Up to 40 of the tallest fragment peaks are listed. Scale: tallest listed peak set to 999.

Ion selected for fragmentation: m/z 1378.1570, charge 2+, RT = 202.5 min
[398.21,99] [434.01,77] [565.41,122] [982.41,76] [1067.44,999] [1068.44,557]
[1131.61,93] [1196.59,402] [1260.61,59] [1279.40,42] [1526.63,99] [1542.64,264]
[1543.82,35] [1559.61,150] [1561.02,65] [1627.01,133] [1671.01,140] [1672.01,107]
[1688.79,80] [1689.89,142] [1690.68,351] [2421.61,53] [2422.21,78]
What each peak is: y3 +VC[Carbamidomethyl]R (434.01); y4 +M (565.41); y8 (1067.44); y9 +E (1196.59); b11 (1131.61); b12 +E (1260.61); b15 +EGL (1559.61); b16 +E (1688.79); b16-H2O (1671.01); y8 isotope (1068.44); b16-H2O isotope (1672.01)
Matches:
* MSSWAASLIAIEEGLEPNYQMVC[Carbamidomethyl]R 90%
Modifications: carbamidomethylation on C23 | Calculated mass: 2754.2815 Da | Error: +6.5 ppm | Bond coverage: 6 of 23 | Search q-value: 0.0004 | Taxon: Desulfococcus multivorans | Observed mass: 2754.299 Da

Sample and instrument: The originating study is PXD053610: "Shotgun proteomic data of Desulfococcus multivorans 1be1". The sample was obtained from Desulfococcus multivorans DSM 2059. Sample conditions: strain: 1be1 (DSM 2059); material: cells; extract: whole-cell lysate, tryptic digest (soluble proteins, shotgun). The protease used was trypsin. Spectrometer: Bruker Daltonics amaZon series. Low-resolution MS/MS; allow 0.5 m/z on fragment masses.